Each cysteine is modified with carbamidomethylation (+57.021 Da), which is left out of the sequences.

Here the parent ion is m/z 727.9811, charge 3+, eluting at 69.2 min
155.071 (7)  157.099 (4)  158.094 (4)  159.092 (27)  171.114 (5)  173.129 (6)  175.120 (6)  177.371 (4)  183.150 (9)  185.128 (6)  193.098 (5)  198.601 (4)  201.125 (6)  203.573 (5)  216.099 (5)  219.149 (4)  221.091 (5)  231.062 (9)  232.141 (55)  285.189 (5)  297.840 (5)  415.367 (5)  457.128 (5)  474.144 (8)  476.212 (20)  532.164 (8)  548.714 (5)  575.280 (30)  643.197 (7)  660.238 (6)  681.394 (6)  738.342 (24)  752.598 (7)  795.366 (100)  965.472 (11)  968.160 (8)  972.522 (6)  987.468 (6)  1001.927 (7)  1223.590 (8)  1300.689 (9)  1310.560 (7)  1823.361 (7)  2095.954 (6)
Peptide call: QDDDWIVDDDGIGYVEDGR (firm)
Monoisotopic mass: 2180.9134 Da
Error: +3.7 ppm
Intensity explained: 67%
Backbone bonds with an ion: 9 of 18
Protein match: DNA polymerase alpha catalytic subunit (POLA1, P09884)
Species: Homo sapiens
Precursor neutral mass: 2180.921 Da
Stretches of unproven order: Q1-D4, W5-V7, G11-I12, E16-D17
Fragment matches:
155.071 (7)[?]  157.099 (4)[?]  158.094 (4)[y1-NH3]  159.092 (27)[Imm-W]  171.114 (5)[int GI]  173.129 (6)[?]  175.120 (6)[y1]  177.371 (4)[?]  183.150 (9)[?]  185.128 (6)[?]  193.098 (5)[int GY-CO]  198.601 (4)[?]  201.125 (6)[?]  203.573 (5)[?]  216.099 (5)[a2]  219.149 (4)[?]  221.091 (5)[int GY]  231.062 (9)[int DD]  232.141 (55)[y2]  285.189 (5)[?]  297.840 (5)[?]  415.367 (5)[?]  457.128 (5)[?]  474.144 (8)[b4]  476.212 (20)[y4]  532.164 (8)[?]  548.714 (5)[?]  575.280 (30)[y5]  643.197 (7)[b5-NH3]  660.238 (6)[?]  681.394 (6)[?]  738.342 (24)[y6]  752.598 (7)[?]  795.366 (100)[y7]  965.472 (11)[y9]  968.160 (8)[?]  972.522 (6)[?]  987.468 (6)[?]  1001.927 (7)[?]  1223.590 (8)[?]  1300.689 (9)[?]  1310.560 (7)[y12]  1823.361 (7)[?]  2095.954 (6)[?]

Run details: Biological source: Homo sapiens. Cleaved with trypsin. Ions fragmented via HCD.